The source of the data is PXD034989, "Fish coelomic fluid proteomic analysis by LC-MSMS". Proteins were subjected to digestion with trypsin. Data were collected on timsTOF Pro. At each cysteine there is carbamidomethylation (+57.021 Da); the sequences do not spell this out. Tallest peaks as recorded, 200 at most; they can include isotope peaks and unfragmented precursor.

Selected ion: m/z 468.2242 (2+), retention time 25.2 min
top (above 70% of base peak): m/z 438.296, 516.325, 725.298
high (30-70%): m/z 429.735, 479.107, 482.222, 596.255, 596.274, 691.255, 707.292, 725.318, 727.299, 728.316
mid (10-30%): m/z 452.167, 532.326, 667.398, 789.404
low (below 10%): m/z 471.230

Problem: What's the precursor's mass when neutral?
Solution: Take the m/z, subtract 1.00728, multiply what remains by 2, and you get 934.434 Da.

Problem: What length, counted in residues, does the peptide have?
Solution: The peptide is 7 residues long.

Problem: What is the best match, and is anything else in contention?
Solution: LPENFCR
Probability correct: 0.95
Competing matches: none

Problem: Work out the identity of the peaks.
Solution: y3+ 482.222, y4+ 596.255, y5-H2O+ 707.292, y5+ 725.298

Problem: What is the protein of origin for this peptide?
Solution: Prothrombin (LOC113051457, A0A6P6KH95, Carassius auratus), residues 155 to 161; the same sequence is also encoded elsewhere (other genes: 20).

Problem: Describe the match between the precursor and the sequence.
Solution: m/z calculated: 468.2238. Resulting error: +0.8 ppm.

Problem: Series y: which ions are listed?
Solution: y3, y4 and y5.

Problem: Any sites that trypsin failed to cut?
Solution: It has none.